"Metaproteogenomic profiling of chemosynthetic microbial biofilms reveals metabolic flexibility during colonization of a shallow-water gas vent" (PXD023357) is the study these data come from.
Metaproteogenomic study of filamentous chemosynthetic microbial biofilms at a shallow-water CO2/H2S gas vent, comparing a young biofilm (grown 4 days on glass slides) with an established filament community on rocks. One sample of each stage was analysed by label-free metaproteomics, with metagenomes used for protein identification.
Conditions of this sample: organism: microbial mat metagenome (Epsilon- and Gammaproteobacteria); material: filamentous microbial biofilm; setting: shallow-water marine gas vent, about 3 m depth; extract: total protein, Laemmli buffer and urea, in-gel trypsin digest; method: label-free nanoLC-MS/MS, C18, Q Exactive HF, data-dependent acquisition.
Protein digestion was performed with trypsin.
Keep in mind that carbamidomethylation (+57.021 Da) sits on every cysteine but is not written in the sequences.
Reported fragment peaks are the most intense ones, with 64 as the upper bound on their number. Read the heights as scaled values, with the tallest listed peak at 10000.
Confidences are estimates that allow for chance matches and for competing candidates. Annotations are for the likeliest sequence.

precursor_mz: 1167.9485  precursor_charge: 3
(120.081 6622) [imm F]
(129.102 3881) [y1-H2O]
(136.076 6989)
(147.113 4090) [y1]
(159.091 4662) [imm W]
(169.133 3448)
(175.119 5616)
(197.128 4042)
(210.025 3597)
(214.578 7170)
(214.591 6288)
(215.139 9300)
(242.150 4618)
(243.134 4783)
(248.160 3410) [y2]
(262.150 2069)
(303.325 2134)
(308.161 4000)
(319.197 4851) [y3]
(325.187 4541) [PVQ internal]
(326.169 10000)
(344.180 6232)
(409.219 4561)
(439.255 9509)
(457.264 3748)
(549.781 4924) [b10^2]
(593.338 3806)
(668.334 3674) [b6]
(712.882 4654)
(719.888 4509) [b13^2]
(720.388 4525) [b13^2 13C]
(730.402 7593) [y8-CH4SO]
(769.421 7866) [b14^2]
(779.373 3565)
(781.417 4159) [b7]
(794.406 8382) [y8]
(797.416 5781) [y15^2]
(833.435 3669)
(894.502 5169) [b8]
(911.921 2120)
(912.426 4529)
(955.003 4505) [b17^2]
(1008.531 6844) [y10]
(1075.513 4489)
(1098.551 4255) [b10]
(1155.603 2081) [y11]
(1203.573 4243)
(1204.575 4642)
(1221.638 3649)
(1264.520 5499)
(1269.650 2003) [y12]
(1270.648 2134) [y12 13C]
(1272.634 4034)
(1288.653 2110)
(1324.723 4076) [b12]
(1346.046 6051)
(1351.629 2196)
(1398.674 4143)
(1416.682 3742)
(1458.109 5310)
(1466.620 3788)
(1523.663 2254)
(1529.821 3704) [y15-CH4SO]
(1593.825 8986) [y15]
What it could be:
1. LPGRDELLGM(ox)LLNVWNAPVQNFTIGM(ox)SALATK (strong, 90%)
Chemical formula: C156H253N41O46S2
Calculated monoisotopic mass: 3500.8160 Da
Precursor error: +2.2 ppm
Bonds covered: 15 of 31